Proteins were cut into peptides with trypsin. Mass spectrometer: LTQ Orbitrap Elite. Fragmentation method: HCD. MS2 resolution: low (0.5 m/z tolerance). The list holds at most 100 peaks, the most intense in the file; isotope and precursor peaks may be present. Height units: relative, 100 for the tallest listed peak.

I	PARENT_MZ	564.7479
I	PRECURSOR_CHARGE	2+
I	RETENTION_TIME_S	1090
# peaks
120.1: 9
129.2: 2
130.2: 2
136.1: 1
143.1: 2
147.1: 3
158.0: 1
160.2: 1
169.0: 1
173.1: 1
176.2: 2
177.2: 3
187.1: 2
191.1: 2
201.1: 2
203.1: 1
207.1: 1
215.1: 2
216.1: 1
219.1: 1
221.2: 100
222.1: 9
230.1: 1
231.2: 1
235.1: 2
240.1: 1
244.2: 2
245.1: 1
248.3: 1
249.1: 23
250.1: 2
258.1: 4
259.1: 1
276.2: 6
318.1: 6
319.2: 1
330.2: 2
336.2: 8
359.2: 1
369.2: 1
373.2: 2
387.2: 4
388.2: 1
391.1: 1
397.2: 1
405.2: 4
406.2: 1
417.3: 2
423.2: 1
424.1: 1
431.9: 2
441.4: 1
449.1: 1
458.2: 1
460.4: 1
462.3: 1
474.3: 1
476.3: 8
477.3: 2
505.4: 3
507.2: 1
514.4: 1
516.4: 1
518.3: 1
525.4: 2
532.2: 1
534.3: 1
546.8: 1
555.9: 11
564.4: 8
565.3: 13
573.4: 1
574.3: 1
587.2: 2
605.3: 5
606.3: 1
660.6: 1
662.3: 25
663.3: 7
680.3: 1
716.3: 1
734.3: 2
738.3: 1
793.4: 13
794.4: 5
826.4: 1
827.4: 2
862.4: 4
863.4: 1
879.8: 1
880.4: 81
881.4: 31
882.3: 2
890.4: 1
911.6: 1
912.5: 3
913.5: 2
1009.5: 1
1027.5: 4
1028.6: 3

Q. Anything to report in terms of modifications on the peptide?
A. No reportable modification.

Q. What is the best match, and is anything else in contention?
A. TFSMGEAEEK (prob. 0.99)

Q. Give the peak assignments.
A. 147.1 y1, 276.2 y2, 405.2 y3, 476.3 y4, 605.3 y5, 662.3 y6, 793.4 y7, 880.4 y8, 1027.5 y9, 249.1 b2, 336.2 b3, 258.1 y2-18, 387.2 y3-18, 862.4 y8-18, 431.9 y8-18^2, 505.4 y9-18^2, 318.1 b3-18, 221.2 a2, 555.9 precursor-18^2, 120.1 immonium F, 406.2 y3 M+1, 477.3 y4 M+1, 606.3 y5 M+1, 663.3 y6 M+1, 794.4 y7 M+1, 881.4 y8 M+1, 1028.6 y9 M+1

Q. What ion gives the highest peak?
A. The peak at m/z 221.2 belongs to a2, i.e. the first 2 residues (TF), charge 1+, minus CO.

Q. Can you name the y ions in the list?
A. y1, y2, y3, y4, y5, y6, y7, y8 and y9.